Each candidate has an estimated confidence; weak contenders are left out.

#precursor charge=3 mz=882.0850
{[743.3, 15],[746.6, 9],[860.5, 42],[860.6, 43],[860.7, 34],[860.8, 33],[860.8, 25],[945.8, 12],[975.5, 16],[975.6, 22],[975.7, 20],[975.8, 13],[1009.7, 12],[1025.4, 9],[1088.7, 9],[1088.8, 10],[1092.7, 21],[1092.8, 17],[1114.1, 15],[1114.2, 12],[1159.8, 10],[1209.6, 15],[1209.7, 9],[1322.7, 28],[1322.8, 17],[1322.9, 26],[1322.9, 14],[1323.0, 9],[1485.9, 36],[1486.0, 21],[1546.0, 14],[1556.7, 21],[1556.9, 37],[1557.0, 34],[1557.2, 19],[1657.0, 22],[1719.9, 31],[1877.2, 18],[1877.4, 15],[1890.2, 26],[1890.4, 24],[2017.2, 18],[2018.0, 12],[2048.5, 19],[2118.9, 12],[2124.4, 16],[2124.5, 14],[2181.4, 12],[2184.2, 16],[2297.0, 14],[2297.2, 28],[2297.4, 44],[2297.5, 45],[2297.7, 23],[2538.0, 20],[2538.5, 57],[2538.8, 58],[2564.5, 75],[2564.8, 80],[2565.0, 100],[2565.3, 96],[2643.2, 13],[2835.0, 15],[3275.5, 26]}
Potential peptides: {"(+57.02)-FASPNYDDLEIYALNDGDIINSK": 0.40}
Interpreted peaks:
746.6	y7
975.6	y9
1088.8	y10
1159.8	y11
1322.9	y12
1209.6	b10
1485.9	b12
743.3	b12 2+
1556.9	b13
2184.2	b19
1092.7	b19 2+
2297.5	b20
1890.2	y17-H2O
945.8	y17-H2O 2+

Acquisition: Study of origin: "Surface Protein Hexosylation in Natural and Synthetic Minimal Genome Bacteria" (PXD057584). Species in the dataset: Mycoplasmoides genitalium G37 and Mycoplasma mycoides subsp. capri str. GM12. Sample details: strain: JCVI-Syn3A; material: membrane-enriched cell fraction; genotype: synthetic minimal genome; medium: SP4 medium with 3 mg/mL maltose; time: stationary phase; extract: trypsin/Lys-C digest, C18 cleanup. Peptides were produced with trypsin as the protease. Recorded on LTQ Orbitrap Velos Pro. Fragment m/z values are accurate only to about 0.5.